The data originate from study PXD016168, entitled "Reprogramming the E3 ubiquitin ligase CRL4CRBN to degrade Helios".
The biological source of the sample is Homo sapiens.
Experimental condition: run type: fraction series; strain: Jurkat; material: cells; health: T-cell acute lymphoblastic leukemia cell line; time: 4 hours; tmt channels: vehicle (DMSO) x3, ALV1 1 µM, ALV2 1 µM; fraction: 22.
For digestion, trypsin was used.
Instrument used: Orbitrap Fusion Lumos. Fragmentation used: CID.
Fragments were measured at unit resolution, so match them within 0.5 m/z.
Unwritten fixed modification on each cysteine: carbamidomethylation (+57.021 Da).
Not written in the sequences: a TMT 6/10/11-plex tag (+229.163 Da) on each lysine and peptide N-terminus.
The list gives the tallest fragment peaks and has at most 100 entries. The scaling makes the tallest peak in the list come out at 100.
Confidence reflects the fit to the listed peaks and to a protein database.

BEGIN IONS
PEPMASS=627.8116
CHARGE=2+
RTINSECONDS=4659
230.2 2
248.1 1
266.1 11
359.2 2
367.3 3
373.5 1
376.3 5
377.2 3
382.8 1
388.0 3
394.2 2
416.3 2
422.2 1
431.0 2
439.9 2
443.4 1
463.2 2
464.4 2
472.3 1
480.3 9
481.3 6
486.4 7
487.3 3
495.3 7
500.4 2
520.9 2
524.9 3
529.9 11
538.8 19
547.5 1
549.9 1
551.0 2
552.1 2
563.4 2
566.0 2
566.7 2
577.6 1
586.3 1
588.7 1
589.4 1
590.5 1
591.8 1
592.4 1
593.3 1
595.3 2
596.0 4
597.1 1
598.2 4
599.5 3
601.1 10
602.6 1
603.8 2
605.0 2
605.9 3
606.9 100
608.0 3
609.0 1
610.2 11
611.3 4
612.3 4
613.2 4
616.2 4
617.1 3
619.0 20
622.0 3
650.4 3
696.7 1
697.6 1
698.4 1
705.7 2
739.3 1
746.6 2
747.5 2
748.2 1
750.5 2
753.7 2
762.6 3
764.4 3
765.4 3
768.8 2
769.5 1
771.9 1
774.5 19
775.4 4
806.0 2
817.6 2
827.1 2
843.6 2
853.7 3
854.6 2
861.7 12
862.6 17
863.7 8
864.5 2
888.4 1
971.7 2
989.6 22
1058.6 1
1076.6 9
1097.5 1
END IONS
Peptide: HLFFSQSC
Assignment confidence: near certain
Lower-ranked matches: none in contention
PTMs: only the fixed ones; Molecular formula: C54[13C]4H84N13[15N]O15S; Error: +1.6 ppm; Share of listed intensity explained: 33%; Bond coverage: 6 of 7; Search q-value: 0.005; Protein's organism: Homo sapiens; Precursor neutral mass: 1253.609 Da; Peptide ends: one end was not made by the enzyme
What each peak is: 266.1 is y2, 367.3 is b1, 480.3 is b2, 774.5 is b4, 861.7 is b5, 989.6 is b6, 1076.6 is b7, 538.8 is b7²⁺, 376.3 is y3-H2O, 610.2 is y5-H2O, 971.7 is b6-H2O, 529.9 is b7-H2O²⁺, 599.5 is a3, 619.0 is precursor-H2O²⁺